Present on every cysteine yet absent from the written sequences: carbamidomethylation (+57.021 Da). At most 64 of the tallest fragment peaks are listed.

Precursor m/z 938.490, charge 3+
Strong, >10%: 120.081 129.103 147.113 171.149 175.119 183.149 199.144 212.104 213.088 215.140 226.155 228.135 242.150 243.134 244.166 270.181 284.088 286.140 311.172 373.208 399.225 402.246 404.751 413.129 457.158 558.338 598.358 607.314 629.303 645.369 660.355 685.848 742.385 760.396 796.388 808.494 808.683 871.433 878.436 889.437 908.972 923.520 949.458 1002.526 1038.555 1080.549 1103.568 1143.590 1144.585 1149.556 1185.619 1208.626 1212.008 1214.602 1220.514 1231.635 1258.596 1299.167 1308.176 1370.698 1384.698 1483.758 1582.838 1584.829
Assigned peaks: y1 175.119 | y3 402.246 | y5 558.338 | y6 645.369 | y7 760.396 | y8 889.437 | y9 1002.526 | y10 1103.568 | y11 1231.635 | y20 2+ 1143.590 | y23 2+ 1308.176 | b2 199.144 | b3 270.181 | b4 399.225 | b11 2+ 629.303 | b12 1370.698 | b12 2+ 685.848 | b13 1483.758 | b13 2+ 742.385 | b14 1582.838 | y8-H2O 871.433 | y11-NH3 1214.602 | y11-H2O 2+ 607.314 | y23-H2O 2+ 1299.167 | a2 171.149 | internal-TL 215.140 | internal-VQ 228.135 | internal-EL 243.134
Possible identities:
1. VVAEEDTELRDLLVQTLEN[Deamidated]SGVLNR, 0.99
Modified residues: deamidation on N19
Formula: C119H201N33O45
Theoretical neutral mass: 2812.4454 Da
Share of listed intensity explained: 49%
Bond coverage: 16 of 24
From protein: Centrosomal protein 43 (CEP43, O95684)
Protein positions: 8-32
Stretches of unproven order: D6-D11, G21-V22, L23-N24

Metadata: organism=Homo sapiens. Fragment ions were generated by HCD.